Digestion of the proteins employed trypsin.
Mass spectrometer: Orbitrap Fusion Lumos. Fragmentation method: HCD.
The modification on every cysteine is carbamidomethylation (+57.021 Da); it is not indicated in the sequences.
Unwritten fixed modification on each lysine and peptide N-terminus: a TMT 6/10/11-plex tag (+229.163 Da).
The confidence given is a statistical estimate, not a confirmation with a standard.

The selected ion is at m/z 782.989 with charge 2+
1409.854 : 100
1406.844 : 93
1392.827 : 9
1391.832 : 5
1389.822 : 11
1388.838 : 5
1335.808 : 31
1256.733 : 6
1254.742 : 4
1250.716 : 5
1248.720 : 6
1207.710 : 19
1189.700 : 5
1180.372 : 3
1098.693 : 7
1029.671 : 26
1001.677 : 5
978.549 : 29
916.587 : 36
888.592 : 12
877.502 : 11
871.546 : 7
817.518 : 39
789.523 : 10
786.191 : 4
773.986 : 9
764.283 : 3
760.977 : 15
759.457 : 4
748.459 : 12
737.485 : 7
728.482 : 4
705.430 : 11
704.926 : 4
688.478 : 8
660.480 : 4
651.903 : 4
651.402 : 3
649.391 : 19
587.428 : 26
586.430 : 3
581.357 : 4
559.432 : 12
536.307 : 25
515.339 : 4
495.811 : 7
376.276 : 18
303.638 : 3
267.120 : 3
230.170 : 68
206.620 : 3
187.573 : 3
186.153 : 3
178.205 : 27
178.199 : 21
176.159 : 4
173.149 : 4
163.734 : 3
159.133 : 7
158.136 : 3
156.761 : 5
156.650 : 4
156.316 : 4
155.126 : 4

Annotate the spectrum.
376.276: y1
536.307: y2
649.391: y3
748.459: y4
877.502: y5
978.549: y6
587.428: b1
688.478: b2
817.518: b3
916.587: b4
1029.671: b5
515.339: b5++
1189.700: b6
559.432: a1
660.480: a2
789.523: a3
888.592: a4
1001.677: a5
773.986: p-H2O++
230.170: whole tag

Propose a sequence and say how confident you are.
KTEVLCK
Conf.: firm, 99%

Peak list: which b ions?
b1, b2, b3, b4, b5 and b6.

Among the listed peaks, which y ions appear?
y1, y2, y3, y4, y5 and y6.

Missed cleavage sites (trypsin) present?
Missed cleavages: 1; C-terminal to K1.